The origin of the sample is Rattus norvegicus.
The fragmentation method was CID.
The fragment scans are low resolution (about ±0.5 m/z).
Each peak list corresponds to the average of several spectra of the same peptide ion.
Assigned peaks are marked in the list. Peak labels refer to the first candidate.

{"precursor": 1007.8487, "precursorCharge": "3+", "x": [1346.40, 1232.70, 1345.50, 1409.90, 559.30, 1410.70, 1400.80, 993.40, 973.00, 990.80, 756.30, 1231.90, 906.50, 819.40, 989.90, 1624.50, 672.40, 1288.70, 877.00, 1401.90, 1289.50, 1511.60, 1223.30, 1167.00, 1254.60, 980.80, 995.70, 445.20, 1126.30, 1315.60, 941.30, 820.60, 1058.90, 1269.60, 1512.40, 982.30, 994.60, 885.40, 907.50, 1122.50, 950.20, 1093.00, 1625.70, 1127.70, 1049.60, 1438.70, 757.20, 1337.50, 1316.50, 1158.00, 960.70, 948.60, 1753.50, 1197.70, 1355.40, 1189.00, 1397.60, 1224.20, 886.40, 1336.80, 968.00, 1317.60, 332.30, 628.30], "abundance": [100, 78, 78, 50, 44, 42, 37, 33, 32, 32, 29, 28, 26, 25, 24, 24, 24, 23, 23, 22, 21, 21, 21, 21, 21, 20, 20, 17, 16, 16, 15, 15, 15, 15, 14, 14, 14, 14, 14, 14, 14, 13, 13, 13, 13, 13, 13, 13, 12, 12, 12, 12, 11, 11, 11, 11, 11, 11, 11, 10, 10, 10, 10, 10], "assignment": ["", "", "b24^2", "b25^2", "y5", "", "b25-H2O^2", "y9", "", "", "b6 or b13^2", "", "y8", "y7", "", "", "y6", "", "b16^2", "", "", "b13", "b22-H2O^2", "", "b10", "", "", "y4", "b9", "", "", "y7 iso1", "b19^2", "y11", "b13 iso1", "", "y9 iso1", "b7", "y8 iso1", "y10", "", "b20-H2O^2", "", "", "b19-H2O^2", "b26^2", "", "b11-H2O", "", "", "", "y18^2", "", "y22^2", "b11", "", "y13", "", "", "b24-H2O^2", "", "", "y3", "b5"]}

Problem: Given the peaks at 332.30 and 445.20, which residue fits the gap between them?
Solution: For a gap of 112.90, the match is leucine or isoleucine (L/I), with residue mass 113.08.

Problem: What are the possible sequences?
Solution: LEQWAQELQQTGVLGAFESSFLNLQGK
Assignment confidence: 0.99

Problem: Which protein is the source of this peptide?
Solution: Laminin subunit beta-2 (Lamb2, P15800), residues 1214 to 1240.

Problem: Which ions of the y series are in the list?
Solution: y3, y4, y5, y6, y7, y8, y9, y10, y11, y13, y18 and y22.